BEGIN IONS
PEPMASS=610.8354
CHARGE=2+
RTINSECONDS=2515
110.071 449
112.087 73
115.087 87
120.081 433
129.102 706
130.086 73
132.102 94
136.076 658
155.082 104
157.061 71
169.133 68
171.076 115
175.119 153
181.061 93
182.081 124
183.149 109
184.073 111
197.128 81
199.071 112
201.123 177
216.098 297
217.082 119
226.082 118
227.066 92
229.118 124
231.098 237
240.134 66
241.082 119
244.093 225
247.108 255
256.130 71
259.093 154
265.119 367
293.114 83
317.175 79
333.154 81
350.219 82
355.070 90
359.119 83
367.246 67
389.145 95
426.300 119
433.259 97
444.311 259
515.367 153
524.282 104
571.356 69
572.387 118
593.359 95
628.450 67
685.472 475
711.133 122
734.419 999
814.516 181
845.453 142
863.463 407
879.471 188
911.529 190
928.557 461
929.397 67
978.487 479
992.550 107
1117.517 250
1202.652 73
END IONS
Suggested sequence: EYNEGLVKRL (confidence 99%)
Chemical formula: C54H89N15O17 | Monoisotopic mass: 1219.6561 Da | Precursor mass error: +0.1 ppm | Matched intensity: 24% | Taxon: Homo sapiens
Ions assigned: 112.087 immonium R-NH3, 132.102 y1, 136.076 immonium Y, 265.119 a2, 293.114 b2, 389.145 b3-H2O, 515.367 y4, 628.450 y5, 685.472 y6, 814.516 y7, 911.529 y8-NH3, 928.557 y8
Probably mixed in: NEDEPIRVSY (2+), giving 182.081 y1, 244.093 b2, 359.119 b3, 524.282 y4, 734.419 y6, 863.463 y7, 978.487 y8

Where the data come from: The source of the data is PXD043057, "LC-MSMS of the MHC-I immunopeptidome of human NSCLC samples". Sample from Homo sapiens. Experimental condition: material: lung tumor tissue; clinical group: non-small cell lung carcinoma; extract: MHC class I immunoprecipitation (W6/32), eluted peptides. Prep note: protease digestion skipped. MS instrument: orbitrap.